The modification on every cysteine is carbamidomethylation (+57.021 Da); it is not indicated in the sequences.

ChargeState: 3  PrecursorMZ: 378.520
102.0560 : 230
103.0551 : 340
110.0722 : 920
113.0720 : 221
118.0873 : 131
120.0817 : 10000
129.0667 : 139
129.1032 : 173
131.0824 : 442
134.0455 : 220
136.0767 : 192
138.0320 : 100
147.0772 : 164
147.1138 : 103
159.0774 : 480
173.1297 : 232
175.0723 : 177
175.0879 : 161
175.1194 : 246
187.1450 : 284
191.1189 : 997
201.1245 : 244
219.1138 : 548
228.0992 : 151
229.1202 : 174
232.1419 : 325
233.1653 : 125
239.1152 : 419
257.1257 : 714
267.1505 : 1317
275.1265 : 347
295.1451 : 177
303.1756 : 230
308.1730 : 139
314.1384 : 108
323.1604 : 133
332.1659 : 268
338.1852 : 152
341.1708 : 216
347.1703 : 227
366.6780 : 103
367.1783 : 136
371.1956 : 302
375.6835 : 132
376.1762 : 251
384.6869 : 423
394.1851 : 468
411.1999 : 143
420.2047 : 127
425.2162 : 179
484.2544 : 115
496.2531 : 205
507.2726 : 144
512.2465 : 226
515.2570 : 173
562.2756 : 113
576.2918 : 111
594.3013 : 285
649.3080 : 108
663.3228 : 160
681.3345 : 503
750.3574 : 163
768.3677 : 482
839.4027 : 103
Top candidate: FFASSSLHHT (firm)
Modifications: none; Chemical formula: C52H72N14O15; Calculated mass: 1132.5302 Da; Intensity explained: 81%; Bonds covered: 7 of 9; Protein match: 2-aminomuconic semialdehyde dehydrogenase (ALDH8A1, Q9H2A2); Taxon: Homo sapiens
Ion assignments:
102.0560 : 230 [y1-H2O+]
103.0551 : 340 [n/a]
110.0722 : 920 [immonium H]
113.0720 : 221 [n/a]
118.0873 : 131 [n/a]
120.0817 : 10000 [immonium F]
129.0667 : 139 [y2++]
129.1032 : 173 [n/a]
131.0824 : 442 [int. AS-CO]
134.0455 : 220 [n/a]
136.0767 : 192 [n/a]
138.0320 : 100 [n/a]
147.0772 : 164 [int. SS-CO]
147.1138 : 103 [n/a]
159.0774 : 480 [int. AS]
173.1297 : 232 [int. SL-CO]
175.0723 : 177 [int. SS]
175.0879 : 161 [n/a]
175.1194 : 246 [n/a]
187.1450 : 284 [n/a]
191.1189 : 997 [int. FA-CO]
201.1245 : 244 [int. SL]
219.1138 : 548 [int. FA]
228.0992 : 151 [n/a]
229.1202 : 174 [n/a]
232.1419 : 325 [n/a]
233.1653 : 125 [n/a]
239.1152 : 419 [y2-H2O+]
257.1257 : 714 [y2+]
267.1505 : 1317 [a2+]
275.1265 : 347 [int. HH]
295.1451 : 177 [b2+]
303.1756 : 230 [n/a]
308.1730 : 139 [n/a]
314.1384 : 108 [n/a]
323.1604 : 133 [n/a]
332.1659 : 268 [y6-H2O++]
338.1852 : 152 [a3+]
341.1708 : 216 [y6++]
347.1703 : 227 [n/a]
366.6780 : 103 [n/a]
367.1783 : 136 [n/a]
371.1956 : 302 [n/a]
375.6835 : 132 [y7-H2O++]
376.1762 : 251 [y3-H2O+]
384.6869 : 423 [y7++]
394.1851 : 468 [y3+]
411.1999 : 143 [y8-H2O++]
420.2047 : 127 [y8++]
425.2162 : 179 [int. SSLH]
484.2544 : 115 [n/a]
496.2531 : 205 [n/a]
507.2726 : 144 [y4+]
512.2465 : 226 [n/a]
515.2570 : 173 [n/a]
562.2756 : 113 [n/a]
576.2918 : 111 [y5-H2O+]
594.3013 : 285 [y5+]
649.3080 : 108 [n/a]
663.3228 : 160 [y6-H2O+]
681.3345 : 503 [y6+]
750.3574 : 163 [y7-H2O+]
768.3677 : 482 [y7+]
839.4027 : 103 [y8+]

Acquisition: The sample comes from Homo sapiens. Recorded for this sample: method: Q Exactive, LC-MS/MS. For these spectra the fragmentation method was HCD.